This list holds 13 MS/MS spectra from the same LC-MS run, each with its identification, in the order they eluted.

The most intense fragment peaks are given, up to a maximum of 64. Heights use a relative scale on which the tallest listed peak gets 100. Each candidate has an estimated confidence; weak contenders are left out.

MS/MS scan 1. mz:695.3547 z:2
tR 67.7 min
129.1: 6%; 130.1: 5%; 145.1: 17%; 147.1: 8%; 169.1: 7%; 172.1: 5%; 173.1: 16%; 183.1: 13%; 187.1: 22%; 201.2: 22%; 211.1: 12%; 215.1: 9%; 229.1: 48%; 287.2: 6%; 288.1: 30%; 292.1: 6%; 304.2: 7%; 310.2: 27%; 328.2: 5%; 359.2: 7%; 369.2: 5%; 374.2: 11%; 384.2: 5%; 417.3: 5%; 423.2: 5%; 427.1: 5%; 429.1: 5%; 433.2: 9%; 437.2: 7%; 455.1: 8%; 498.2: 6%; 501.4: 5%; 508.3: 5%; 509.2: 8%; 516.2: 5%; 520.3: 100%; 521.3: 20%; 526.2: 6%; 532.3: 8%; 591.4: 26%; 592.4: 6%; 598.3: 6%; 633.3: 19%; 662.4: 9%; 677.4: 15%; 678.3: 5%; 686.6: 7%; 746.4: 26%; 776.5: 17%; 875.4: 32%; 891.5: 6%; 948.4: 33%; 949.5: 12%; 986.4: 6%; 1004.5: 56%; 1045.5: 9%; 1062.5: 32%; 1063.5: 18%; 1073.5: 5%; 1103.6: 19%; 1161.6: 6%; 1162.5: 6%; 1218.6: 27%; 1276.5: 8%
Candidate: IDVNGDNAAPLYK
Confidence in the match: secure
Not ruled out: -
Assignments: 129.1 -> y1-H2O, 147.1 -> y1, 201.2 -> a2, 211.1 -> b2-H2O, 229.1 -> b2, 292.1 -> y2-H2O, 310.2 -> y2 or b3-H2O, 328.2 -> b3, 423.2 -> y3, 437.2 -> y8-H2O^2, 520.3 -> y4, 521.3 -> y4 iso1, 591.4 -> y5, 592.4 -> y5 iso1, 662.4 -> y6, 686.6 -> p-H2O^2, 776.5 -> y7, 891.5 -> y8, 948.4 -> y9, 949.5 -> y9 iso1, 1045.5 -> y10-NH3, 1062.5 -> y10, 1161.6 -> y11, 1162.5 -> y11 iso1, 1276.5 -> y12

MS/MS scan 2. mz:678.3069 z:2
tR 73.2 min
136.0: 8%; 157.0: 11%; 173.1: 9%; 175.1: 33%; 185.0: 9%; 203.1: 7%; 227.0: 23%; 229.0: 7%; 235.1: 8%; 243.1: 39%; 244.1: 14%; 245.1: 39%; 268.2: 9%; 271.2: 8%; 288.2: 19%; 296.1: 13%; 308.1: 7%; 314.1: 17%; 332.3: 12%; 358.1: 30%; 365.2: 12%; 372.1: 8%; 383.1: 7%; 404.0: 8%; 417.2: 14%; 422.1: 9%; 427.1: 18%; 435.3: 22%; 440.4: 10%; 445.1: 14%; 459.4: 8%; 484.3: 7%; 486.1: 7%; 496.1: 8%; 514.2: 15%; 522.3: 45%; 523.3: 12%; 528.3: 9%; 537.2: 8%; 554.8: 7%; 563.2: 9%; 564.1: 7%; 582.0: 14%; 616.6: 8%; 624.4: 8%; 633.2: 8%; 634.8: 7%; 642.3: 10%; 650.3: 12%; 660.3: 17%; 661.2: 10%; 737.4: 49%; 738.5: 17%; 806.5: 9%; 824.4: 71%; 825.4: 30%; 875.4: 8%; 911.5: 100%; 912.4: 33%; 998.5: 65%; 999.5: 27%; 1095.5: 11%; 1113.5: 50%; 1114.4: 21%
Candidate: (ac)-AEDSSSSQSFLR
Confidence in the match: secure
Not ruled out: -
Assignments: 157.0 -> y1-H2O, 175.1 -> y1, 243.1 -> b2, 271.2 -> y2-NH3, 288.2 -> y2, 358.1 -> b3, 417.2 -> a4, 427.1 -> b4-H2O, 435.3 -> y3, 445.1 -> b4, 514.2 -> b5-H2O, 522.3 -> y4, 523.3 -> y4 iso1, 633.2 -> y5-NH3, 650.3 -> y5, 737.4 -> y6, 738.5 -> y6 iso1, 824.4 -> y7, 825.4 -> y7 iso1, 911.5 -> y8, 912.4 -> y8 iso1, 998.5 -> y9, 999.5 -> y9 iso1, 1095.5 -> y10-H2O, 1113.5 -> y10, 1114.4 -> y10 iso1

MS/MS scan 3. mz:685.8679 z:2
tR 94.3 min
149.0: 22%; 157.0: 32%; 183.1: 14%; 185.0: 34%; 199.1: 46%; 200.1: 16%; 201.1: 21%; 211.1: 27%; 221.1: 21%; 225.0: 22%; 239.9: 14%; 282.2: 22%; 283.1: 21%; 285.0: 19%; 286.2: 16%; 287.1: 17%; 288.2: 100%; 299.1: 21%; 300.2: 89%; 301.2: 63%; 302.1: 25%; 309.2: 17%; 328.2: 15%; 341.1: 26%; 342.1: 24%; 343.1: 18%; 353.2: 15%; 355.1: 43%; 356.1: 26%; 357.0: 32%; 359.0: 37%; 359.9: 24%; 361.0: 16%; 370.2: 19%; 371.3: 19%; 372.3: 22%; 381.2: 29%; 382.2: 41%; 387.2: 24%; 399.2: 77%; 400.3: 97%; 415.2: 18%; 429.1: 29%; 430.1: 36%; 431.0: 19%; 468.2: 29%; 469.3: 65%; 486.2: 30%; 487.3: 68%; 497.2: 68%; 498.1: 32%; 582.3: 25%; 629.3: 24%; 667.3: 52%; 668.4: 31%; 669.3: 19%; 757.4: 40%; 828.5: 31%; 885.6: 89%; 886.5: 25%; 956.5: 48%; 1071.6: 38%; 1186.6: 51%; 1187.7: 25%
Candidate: LADDAGAQLLDIR
Confidence in the match: secure
Not ruled out: -
Assignments: 157.0 -> a2 or y1-H2O, 185.0 -> b2, 282.2 -> b3-H2O, 288.2 -> y2, 300.2 -> b3, 387.2 -> a4, 415.2 -> b4, 468.2 -> b5-H2O, 486.2 -> b5, 629.3 -> y5 or y12^2, 757.4 -> y6, 828.5 -> y7, 885.6 -> y8, 886.5 -> y8 iso1, 956.5 -> y9, 1071.6 -> y10, 1186.6 -> y11, 1187.7 -> y11 iso1

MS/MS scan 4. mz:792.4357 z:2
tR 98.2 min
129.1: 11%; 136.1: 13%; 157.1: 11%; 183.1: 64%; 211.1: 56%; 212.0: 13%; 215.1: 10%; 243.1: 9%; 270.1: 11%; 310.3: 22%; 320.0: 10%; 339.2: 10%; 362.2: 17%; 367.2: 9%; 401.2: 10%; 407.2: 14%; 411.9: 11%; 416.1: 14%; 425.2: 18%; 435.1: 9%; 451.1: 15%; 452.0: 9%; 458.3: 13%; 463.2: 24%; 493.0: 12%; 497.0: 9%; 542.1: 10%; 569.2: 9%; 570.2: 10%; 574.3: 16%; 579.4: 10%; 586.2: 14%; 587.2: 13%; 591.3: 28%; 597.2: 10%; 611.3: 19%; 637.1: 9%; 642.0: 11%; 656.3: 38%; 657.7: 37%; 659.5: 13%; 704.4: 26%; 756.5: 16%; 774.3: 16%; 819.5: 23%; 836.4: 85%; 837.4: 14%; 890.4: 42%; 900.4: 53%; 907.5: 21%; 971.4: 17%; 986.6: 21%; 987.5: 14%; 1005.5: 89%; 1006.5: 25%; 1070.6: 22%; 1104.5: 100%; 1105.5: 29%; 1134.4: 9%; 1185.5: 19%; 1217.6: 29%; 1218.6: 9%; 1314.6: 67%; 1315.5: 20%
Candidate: GVIPLVDADIQTSGAK
Confidence in the match: secure
Not ruled out: -
Assignments: 129.1 -> a2 or y1-H2O, 157.1 -> b2, 270.1 -> b3, 339.2 -> a4, 362.2 -> y4, 367.2 -> b4, 463.2 -> y5, 574.3 -> y6-NH3, 579.4 -> b6, 591.3 -> y6, 657.7 -> y13^2, 704.4 -> y7, 819.5 -> y8, 890.4 -> y9, 1005.5 -> y10, 1006.5 -> y10 iso1, 1104.5 -> y11, 1105.5 -> y11 iso1, 1217.6 -> y12, 1218.6 -> y12 iso1, 1314.6 -> y13, 1315.5 -> y13 iso1

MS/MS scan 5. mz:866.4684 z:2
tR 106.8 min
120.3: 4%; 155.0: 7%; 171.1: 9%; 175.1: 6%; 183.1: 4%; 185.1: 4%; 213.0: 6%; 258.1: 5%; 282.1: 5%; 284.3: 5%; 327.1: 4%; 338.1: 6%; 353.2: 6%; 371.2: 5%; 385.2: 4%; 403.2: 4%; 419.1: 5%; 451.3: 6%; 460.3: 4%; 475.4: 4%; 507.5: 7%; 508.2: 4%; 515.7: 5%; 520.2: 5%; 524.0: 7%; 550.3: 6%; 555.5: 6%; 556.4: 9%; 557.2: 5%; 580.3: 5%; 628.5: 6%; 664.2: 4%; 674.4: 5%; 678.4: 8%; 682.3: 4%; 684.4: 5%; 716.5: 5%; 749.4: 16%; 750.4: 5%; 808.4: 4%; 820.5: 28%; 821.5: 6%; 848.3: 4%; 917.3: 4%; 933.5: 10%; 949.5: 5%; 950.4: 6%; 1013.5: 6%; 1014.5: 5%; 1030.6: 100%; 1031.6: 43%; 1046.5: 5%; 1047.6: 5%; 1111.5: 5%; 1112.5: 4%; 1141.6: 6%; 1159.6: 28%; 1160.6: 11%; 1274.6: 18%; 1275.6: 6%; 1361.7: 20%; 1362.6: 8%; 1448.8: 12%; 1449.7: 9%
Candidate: LGLSSDEPIAAQVLYR
Confidence in the match: secure
Not ruled out: -
Assignments: 171.1 -> b2, 175.1 -> y1, 284.3 -> b3, 338.1 -> y2, 353.2 -> b4-H2O, 371.2 -> b4, 451.3 -> y3, 550.3 -> y4, 556.4 -> b6-NH3, 580.3 -> y10^2, 674.4 -> a7, 678.4 -> y5, 684.4 -> b7-H2O, 749.4 -> y6, 750.4 -> y6 iso1, 820.5 -> y7, 821.5 -> y7 iso1, 933.5 -> y8, 1013.5 -> y9-NH3, 1014.5 -> y9-NH3 iso1, 1030.6 -> y9, 1031.6 -> y9 iso1, 1141.6 -> y10-H2O, 1159.6 -> y10, 1160.6 -> y10 iso1, 1274.6 -> y11, 1275.6 -> y11 iso1, 1361.7 -> y12, 1362.6 -> y12 iso1, 1448.8 -> y13, 1449.7 -> y13 iso1

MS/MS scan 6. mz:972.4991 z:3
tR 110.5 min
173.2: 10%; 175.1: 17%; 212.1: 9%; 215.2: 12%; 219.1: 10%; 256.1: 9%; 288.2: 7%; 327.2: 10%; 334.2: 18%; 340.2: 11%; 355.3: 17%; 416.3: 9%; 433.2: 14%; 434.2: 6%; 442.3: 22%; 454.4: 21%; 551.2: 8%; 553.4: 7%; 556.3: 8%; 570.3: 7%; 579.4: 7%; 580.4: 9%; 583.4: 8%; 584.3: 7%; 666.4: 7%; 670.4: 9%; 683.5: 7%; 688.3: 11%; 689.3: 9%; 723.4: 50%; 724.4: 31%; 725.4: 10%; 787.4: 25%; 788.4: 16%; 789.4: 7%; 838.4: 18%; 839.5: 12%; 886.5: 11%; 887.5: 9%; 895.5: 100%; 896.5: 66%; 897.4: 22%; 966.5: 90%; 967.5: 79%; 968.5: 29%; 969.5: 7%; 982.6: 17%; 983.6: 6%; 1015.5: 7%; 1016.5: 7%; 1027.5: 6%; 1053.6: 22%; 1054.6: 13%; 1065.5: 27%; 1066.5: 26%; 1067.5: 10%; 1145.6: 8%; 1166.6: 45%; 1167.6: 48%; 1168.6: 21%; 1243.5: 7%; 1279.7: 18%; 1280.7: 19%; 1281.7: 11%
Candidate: TDPNQATGTSIQFC(cam)DIIASPDLKPVVK
Confidence in the match: secure
Not ruled out: -
Assignments: 173.2 -> y3^2, 327.2 -> y3-H2O, 442.3 -> y4, 553.4 -> y5-NH3, 556.3 -> b5, 570.3 -> y5, 666.4 -> y6-NH3, 683.5 -> y6, 886.5 -> b9, 895.5 -> y8, 896.5 -> y8 iso1, 966.5 -> p-H2O^3, 982.6 -> y9, 983.6 -> y9 iso1, 1015.5 -> y18^2, 1053.6 -> y10, 1054.6 -> y10 iso1, 1145.6 -> y21^2, 1166.6 -> y11, 1279.7 -> y12

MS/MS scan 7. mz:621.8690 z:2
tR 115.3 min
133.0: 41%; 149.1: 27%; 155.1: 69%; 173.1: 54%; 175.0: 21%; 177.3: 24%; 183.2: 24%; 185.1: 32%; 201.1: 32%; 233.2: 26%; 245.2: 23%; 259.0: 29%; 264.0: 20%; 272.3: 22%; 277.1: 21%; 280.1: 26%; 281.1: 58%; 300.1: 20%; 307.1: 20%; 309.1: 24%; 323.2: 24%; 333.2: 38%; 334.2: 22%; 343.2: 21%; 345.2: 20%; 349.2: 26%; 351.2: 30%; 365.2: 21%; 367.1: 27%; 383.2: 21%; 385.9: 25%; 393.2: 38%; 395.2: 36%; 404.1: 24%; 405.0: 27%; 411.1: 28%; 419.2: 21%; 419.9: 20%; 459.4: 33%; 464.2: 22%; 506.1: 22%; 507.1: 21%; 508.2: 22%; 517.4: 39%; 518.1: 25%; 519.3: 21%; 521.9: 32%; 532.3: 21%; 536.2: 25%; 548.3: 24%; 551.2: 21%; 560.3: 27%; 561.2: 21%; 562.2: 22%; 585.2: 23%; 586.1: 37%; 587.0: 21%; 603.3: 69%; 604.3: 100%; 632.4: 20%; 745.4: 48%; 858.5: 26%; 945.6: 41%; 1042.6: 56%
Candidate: SIPSIIDLGSLK
Confidence in the match: secure
Not ruled out: -
Assignments: 173.1 -> a2, 183.2 -> b2-H2O, 201.1 -> b2, 280.1 -> b3-H2O, 367.1 -> b4-H2O, 404.1 -> y4, 517.4 -> y5, 521.9 -> y10^2, 632.4 -> y6, 745.4 -> y7, 858.5 -> y8, 945.6 -> y9, 1042.6 -> y10

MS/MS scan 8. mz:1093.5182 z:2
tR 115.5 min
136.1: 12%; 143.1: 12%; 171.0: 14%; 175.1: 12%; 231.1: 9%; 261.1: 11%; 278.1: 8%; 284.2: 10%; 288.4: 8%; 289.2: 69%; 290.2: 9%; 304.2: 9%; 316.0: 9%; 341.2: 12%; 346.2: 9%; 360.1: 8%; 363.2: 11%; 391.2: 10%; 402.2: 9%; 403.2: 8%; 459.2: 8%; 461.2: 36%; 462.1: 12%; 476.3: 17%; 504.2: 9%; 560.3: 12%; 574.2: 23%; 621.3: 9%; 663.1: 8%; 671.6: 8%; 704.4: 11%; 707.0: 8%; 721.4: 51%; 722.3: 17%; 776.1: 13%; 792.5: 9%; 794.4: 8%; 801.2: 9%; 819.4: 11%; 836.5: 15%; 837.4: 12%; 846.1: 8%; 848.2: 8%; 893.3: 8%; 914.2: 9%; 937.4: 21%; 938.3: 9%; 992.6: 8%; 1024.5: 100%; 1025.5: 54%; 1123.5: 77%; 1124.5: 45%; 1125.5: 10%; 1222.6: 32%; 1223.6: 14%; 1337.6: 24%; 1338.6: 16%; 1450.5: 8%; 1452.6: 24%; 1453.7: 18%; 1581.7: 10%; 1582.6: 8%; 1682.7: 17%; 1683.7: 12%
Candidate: GILGYTEDDVVSTDFLGDNR
Confidence in the match: secure
Not ruled out: -
Assignments: 136.1 -> immonium Y, 143.1 -> a2, 171.0 -> b2, 175.1 -> y1, 284.2 -> b3, 289.2 -> y2, 341.2 -> b4, 461.2 -> y4, 462.1 -> y4 iso1, 476.3 -> a5, 504.2 -> b5, 574.2 -> y5, 721.4 -> y6, 722.3 -> y6 iso1, 819.4 -> y7-NH3, 836.5 -> y7, 937.4 -> y8, 938.3 -> y8 iso1, 1024.5 -> y9, 1025.5 -> y9 iso1, 1123.5 -> y10, 1124.5 -> y10 iso1, 1222.6 -> y11, 1223.6 -> y11 iso1, 1337.6 -> y12, 1338.6 -> y12 iso1, 1452.6 -> y13, 1453.7 -> y13 iso1, 1581.7 -> y14, 1582.6 -> y14 iso1, 1682.7 -> y15, 1683.7 -> y15 iso1

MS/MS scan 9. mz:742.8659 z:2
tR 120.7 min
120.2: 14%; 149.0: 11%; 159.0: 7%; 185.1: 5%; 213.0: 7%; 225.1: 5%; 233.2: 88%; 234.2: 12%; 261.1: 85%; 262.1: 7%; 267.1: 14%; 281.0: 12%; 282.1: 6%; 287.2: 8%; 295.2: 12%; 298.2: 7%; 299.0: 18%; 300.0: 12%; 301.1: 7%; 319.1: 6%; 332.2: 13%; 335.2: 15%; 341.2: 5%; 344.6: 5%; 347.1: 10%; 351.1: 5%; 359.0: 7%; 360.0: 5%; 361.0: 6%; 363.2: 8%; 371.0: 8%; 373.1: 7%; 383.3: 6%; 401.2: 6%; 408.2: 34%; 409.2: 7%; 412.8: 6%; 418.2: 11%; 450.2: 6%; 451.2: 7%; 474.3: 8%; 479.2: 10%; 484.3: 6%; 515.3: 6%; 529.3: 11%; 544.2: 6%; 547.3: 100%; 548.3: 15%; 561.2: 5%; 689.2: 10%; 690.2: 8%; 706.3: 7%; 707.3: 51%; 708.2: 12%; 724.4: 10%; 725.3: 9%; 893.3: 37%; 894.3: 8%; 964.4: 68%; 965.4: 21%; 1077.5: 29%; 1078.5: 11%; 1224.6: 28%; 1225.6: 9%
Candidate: IFFIAWC(cam)PDTSK
Confidence in the match: secure
Not ruled out: -
Assignments: 120.2 -> immonium F, 159.0 -> immonium W, 233.2 -> a2, 234.2 -> y2, 261.1 -> b2, 335.2 -> y3, 408.2 -> b3, 409.2 -> b3 iso1, 450.2 -> y4, 529.3 -> y5-H2O, 547.3 -> y5, 548.3 -> y5 iso1, 707.3 -> y6, 708.2 -> y6 iso1, 893.3 -> y7, 894.3 -> y7 iso1, 964.4 -> y8, 965.4 -> y8 iso1, 1077.5 -> y9, 1078.5 -> y9 iso1, 1224.6 -> y10, 1225.6 -> y10 iso1

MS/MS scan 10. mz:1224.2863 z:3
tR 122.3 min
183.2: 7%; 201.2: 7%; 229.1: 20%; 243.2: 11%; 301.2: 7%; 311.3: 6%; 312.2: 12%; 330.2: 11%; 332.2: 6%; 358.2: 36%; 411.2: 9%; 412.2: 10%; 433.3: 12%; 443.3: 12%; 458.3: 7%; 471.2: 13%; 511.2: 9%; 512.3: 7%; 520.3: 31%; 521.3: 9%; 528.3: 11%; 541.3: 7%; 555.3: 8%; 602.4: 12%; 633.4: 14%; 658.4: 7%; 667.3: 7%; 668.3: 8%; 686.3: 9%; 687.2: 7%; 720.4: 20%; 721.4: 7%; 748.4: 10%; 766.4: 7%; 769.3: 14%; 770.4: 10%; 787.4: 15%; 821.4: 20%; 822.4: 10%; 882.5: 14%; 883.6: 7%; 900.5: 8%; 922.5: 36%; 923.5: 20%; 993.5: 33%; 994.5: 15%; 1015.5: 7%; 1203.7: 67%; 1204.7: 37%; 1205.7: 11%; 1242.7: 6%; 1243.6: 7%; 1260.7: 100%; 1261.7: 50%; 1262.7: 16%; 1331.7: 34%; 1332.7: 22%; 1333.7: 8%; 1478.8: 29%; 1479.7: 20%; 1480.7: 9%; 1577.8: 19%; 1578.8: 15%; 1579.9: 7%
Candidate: VEEISQTIDSESFTVQNSVVFAGPLATTSISTNAK
Confidence in the match: secure
Not ruled out: -
Assignments: 229.1 -> b2, 330.2 -> a3, 332.2 -> y3, 358.2 -> b3, 411.2 -> y8^2, 433.3 -> y4, 443.3 -> a4, 471.2 -> b4, 520.3 -> y5, 521.3 -> y5 iso1, 602.4 -> y12^2, 633.4 -> y6, 658.4 -> a6, 668.3 -> b6-H2O, 686.3 -> b6, 720.4 -> y7, 721.4 -> y7 iso1, 769.3 -> b7-H2O, 787.4 -> b7, 821.4 -> y8, 822.4 -> y8 iso1, 882.5 -> y18^2 or b8-H2O, 900.5 -> b8, 922.5 -> y9, 923.5 -> y9 iso1, 993.5 -> y10, 994.5 -> y10 iso1, 1015.5 -> b9, 1203.7 -> y12, 1204.7 -> y12 iso1, 1242.7 -> y13-H2O, 1243.6 -> y13-NH3, 1260.7 -> y13, 1261.7 -> y13 iso1, 1331.7 -> y14, 1332.7 -> y14 iso1, 1478.8 -> y15, 1479.7 -> y15 iso1, 1577.8 -> y16, 1578.8 -> y16 iso1

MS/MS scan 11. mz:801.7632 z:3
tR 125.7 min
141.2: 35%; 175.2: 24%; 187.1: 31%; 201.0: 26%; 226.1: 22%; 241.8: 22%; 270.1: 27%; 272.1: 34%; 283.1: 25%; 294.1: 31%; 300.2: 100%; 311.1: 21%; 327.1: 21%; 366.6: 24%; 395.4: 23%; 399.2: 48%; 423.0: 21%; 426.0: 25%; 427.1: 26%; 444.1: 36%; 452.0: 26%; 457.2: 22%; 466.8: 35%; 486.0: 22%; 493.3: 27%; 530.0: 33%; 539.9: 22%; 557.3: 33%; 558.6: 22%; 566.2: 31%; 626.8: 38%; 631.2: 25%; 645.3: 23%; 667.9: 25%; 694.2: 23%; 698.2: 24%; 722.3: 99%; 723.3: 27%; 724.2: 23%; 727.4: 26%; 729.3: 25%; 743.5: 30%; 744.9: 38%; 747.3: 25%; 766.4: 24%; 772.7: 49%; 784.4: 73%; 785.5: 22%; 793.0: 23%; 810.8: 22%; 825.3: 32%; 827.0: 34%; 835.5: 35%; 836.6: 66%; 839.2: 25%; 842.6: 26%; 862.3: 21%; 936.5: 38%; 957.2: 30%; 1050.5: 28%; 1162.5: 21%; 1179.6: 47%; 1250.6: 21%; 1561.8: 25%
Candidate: LWVMNVVPTIAENTLGVVYER
Confidence in the match: secure
Not ruled out: -
Assignments: 175.2 -> y1, 272.1 -> a2, 300.2 -> b2, 399.2 -> b3, 530.0 -> b4, 566.2 -> y4, 722.3 -> y6, 723.3 -> y6 iso1, 743.5 -> b6, 835.5 -> y7, 842.6 -> b7, 936.5 -> y8, 1050.5 -> y9, 1162.5 -> y10-NH3, 1179.6 -> y10, 1250.6 -> y11, 1561.8 -> y14

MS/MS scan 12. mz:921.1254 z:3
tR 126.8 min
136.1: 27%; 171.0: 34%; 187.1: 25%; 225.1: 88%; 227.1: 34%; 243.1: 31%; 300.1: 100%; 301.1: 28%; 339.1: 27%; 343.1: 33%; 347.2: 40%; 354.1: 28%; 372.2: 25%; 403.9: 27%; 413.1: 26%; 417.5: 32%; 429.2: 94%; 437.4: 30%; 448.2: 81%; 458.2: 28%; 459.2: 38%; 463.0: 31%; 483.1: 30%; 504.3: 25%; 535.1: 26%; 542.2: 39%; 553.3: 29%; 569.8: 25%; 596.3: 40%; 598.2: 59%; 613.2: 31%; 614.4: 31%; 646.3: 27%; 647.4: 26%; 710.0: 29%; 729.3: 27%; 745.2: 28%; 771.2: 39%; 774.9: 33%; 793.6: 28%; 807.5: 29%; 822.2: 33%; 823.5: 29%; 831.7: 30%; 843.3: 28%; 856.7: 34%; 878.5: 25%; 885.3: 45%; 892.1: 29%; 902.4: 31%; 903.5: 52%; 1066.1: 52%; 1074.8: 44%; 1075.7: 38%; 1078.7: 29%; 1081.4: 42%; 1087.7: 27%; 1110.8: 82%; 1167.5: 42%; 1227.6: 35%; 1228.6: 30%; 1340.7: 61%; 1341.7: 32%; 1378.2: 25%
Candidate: (ac)-SLGEIASTYAC(cam)LILHDDDIAITAEK
Confidence in the match: probable
Not ruled out: -
Assignments: 136.1 -> immonium Y, 225.1 -> b2-H2O or y4^2, 243.1 -> b2, 300.1 -> b3, 347.2 -> y3, 429.2 -> b4, 448.2 -> y4, 542.2 -> b5, 613.2 -> b6, 614.4 -> y11^2, 878.5 -> y24^3, 1074.8 -> y19^2, 1110.8 -> y20^2, 1167.5 -> y21^2 or a11, 1227.6 -> y11, 1228.6 -> y11 iso1, 1340.7 -> y12, 1341.7 -> y12 iso1

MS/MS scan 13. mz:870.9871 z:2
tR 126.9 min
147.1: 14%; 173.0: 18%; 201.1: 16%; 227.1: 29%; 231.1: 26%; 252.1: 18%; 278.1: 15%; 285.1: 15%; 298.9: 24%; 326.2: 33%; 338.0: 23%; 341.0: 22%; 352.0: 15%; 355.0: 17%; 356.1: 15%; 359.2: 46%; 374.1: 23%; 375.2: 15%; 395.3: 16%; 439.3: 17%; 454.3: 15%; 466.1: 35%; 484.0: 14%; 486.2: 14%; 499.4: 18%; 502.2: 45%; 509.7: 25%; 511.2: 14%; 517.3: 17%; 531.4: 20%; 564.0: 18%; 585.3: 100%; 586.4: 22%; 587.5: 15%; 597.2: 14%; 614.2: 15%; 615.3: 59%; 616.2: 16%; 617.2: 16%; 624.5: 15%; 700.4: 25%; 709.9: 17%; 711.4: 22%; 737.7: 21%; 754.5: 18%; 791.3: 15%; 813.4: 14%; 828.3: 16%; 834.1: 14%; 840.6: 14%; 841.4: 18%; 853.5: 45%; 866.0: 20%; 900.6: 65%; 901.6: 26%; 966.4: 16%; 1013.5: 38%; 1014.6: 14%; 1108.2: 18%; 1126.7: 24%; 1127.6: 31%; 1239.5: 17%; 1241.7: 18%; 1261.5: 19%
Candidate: (ac)-TTEQLLLSIDPLDLK
Confidence in the match: secure
Not ruled out: -
Assignments: 147.1 -> y1, 227.1 -> b2-H2O, 374.1 -> b3, 375.2 -> y3, 502.2 -> b4, 564.0 -> y10^2, 585.3 -> y5, 586.4 -> y5 iso1, 597.2 -> b5-H2O, 615.3 -> b5, 616.2 -> b5 iso1, 700.4 -> y6, 711.4 -> b6-NH3, 813.4 -> y7, 841.4 -> b7, 900.6 -> y8, 901.6 -> y8 iso1, 1013.5 -> y9, 1014.6 -> y9 iso1, 1126.7 -> y10

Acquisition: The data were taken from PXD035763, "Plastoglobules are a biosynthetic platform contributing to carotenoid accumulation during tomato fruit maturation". In terms of species, the sample is from Solanum lycopersicum. Conditions of this sample: strain: Micro-Tom; material: fruit plastoglobules. Enzymatic digestion was performed using trypsin. Measured on Orbitrap Exploris 480. Fragments were measured at unit resolution, so match them within 0.5 m/z.